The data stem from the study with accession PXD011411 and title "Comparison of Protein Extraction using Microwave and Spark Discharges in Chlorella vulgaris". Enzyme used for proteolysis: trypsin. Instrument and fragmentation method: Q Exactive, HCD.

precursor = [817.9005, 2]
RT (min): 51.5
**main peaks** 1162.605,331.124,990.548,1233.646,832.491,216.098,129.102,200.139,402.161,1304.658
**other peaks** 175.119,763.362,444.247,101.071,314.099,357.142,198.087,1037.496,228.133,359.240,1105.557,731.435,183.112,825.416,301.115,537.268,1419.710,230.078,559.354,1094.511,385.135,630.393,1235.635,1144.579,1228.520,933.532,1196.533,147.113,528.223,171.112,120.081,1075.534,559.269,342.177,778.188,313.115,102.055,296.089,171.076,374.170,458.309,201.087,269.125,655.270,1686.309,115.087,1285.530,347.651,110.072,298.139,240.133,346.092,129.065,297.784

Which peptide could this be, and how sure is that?
TNDAAGDGTTTATVLAR
Confidence: 99%
Not ruled out: n/a

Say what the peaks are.
101.071 is int AG-CO, 129.065 is int AG, 175.119 is y1, 198.087 is b2-H2O, 216.098 is b2, 230.078 is int ND, 301.115 is int NDA, 313.115 is b3-H2O, 314.099 is b3-NH3, 331.124 is b3, 359.240 is y3, 374.170 is a4, 385.135 is b4-NH3, 402.161 is b4, 458.309 is y4, 559.354 is y5, 630.393 is y6, 731.435 is y7, 832.491 is y8, 933.532 is y9, 990.548 is y10, 1144.579 is y12-H2O, 1162.605 is y12, 1233.646 is y13, 1419.710 is y15